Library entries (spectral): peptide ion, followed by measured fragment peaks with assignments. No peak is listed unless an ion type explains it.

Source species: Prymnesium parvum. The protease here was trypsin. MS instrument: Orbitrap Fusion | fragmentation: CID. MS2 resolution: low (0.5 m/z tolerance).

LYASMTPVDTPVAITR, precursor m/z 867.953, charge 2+
277.1: 103 <b2>
389.3: 102 <y3>
486.3: 115 <y9++>
566.3: 133 <b5>
649.3: 291 <b6-H2O>
656.4: 236 <y6>
667.3: 186 <b6>
757.6: 173 <y7>
758.4: 99 <y7 iso1>
846.4: 104 <b8-NH3>
978.5: 110 <b9>
1068.8: 1000 <y10>
1169.6: 228 <y11>
Estimated probability: 99%

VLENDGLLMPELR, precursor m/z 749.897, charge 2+
288.2: 28 <y2>
342.3: 24 <b3>
514.4: 1000 <y4>
515.4: 155 <y4 iso1>
553.3: 37 <b5-H2O>
571.4: 31 <b5>
643.8: 22 <y11++>
645.3: 396 <y5>
646.3: 112 <y5 iso1>
723.4: 15 <b7-H2O>
724.4: 96 <b7-NH3>
725.2: 24 <b7-NH3 iso1>
740.9: 76 <prec-H2O++>
741.4: 112 <b7>
758.5: 265 <y6>
759.4: 79 <y6 iso1>
836.4: 23 <b8-H2O>
837.4: 92 <b8-NH3>
838.4: 48 <b8-NH3 iso1>
854.5: 148 <b8>
855.5: 54 <b8 iso1>
871.6: 25 <y7>
928.6: 140 <y8>
929.6: 36 <y8 iso1>
957.5: 23 <a9>
967.5: 34 <b9-H2O>
968.5: 218 <b9-NH3>
969.5: 81 <b9-NH3 iso1>
985.5: 353 <b9>
986.5: 123 <b9 iso1>
1043.6: 33 <y9>
1157.6: 50 <y10>
1158.7: 20 <y10 iso1>
1286.7: 45 <y11>
Estimated probability: 99%